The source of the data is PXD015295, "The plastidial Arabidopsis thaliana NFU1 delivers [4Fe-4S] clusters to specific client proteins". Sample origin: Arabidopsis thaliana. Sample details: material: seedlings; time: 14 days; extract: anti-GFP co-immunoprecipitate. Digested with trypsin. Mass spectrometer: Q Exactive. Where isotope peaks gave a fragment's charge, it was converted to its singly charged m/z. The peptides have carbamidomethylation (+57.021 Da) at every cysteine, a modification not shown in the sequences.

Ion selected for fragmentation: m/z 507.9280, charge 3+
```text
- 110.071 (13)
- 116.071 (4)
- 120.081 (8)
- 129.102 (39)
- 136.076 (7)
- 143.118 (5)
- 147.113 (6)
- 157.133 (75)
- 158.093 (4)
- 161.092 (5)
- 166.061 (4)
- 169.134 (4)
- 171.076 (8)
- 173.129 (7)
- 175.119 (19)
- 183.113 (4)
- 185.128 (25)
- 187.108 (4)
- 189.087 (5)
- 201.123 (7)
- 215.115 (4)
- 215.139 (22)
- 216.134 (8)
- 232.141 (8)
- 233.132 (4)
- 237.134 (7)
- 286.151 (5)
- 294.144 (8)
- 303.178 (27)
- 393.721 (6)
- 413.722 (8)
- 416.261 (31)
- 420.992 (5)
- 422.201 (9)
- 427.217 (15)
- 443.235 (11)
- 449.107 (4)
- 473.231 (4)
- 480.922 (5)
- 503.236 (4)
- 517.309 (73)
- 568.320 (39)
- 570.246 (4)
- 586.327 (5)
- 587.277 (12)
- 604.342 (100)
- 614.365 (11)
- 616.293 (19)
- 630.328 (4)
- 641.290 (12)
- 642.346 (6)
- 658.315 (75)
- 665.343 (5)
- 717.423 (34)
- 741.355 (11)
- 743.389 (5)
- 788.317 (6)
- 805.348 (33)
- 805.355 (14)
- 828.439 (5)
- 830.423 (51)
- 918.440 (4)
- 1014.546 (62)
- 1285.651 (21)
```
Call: KTNENAM(+15.99)ISTLAGR, probability 99%
Modifications: oxidation on M7 | Intensity explained: 60% | Bonds covered: 10 of 13 | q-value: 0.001 | Cleavage: one end was not made by the enzyme | Order not shown by the fragments: K1-E4
Peak annotations: 157.133: internal-LA-CO, 158.093: y1-NH3, 161.092: internal-ST-CO, 171.076: internal-ST-H2O, 173.129: internal-IS-CO, 175.119: y1, 183.113: internal-IS-H2O, 185.128: internal-LA, 189.087: internal-ST, 201.123: internal-IS, 215.115: y2-NH3, 215.139: internal-TL, 232.141: y2, 286.151: y3-NH3, 294.144: b5²⁺, 303.178: y3, 416.261: y4, 473.231: b4, 503.236: b9²⁺, 517.309: y5, 570.246: b5-NH3, 586.327: y6-H2O, 587.277: b5, 604.342: y6, 641.290: b6-NH3, 658.315: b6, 717.423: y7, 741.355: b7-CH4SO, 788.317: b7-NH3, 805.348: b7, 918.440: b8